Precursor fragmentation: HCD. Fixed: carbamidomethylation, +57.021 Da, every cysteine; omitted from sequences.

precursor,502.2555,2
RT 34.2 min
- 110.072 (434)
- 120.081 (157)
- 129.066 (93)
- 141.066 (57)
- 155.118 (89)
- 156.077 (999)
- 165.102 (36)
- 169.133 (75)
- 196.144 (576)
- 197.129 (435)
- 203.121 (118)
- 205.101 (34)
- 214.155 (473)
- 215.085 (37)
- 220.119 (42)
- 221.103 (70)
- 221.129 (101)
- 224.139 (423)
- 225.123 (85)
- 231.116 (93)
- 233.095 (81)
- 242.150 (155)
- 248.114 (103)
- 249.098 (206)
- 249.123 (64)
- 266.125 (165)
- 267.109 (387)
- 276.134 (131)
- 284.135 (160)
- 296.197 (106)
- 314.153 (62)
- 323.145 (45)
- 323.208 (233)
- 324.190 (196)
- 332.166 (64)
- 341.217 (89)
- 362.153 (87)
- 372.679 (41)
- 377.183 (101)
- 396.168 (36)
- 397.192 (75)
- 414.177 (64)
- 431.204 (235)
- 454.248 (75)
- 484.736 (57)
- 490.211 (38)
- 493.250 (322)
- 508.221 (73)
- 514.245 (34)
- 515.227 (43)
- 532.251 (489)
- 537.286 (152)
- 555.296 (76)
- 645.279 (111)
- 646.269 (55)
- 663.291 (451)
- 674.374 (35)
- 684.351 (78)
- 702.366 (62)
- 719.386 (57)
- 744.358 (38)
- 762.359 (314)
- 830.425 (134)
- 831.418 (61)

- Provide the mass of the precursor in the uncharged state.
  (m/z − 1.00728) × 2 = 1002.496 Da.

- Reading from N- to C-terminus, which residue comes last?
  H, histidine.

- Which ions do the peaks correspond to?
  y1 +H (156.08) | y2 +Q (284.14) | y3 +F (431.20) | y4 +T (532.25) | y5 +M (663.29) | y6 +V (762.36) | b2 +QL (242.15) | b3 +V (341.22) | y2-H2O (266.13) | y2-NH3 (267.11) | y3-NH3 (414.18) | y4-H2O (514.25) | y4-NH3 (515.23) | y5-H2O (645.28) | y5-NH3 (646.27) | y5-H2O^2+ (323.15) | y6-H2O^2+ (372.68) | b2-H2O (224.14) | b2-NH3 (225.12) | b3-H2O (323.21) | b3-NH3 (324.19) | b4-H2O (454.25) | b5-H2O (555.30) | b6-H2O (702.37) | b7-H2O (830.43) | a2 (214.16) | prec-H2O^2+ (493.25) | int(VM-CO) (203.12) | int(MT-CO) (205.10) | int(MT-H2O) (215.09) | int(TF-CO) (221.13) | int(VM) (231.12) | int(MT) (233.10) | int(TF) (249.12) | int(FQ) (276.13) | int(VMT-H2O) (314.15) | int(VMT) (332.17) | int(TFQ) (377.18) | int(MTFQ) (508.22) | imm H (110.07) | imm F (120.08)

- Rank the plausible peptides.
  #1 QLVMTFQH, probability 99%

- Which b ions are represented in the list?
  b2 and b3.

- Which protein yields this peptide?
  Histone-lysine N-methyltransferase SMYD3 (SMYD3, Q9H7B4), residues 146 to 153.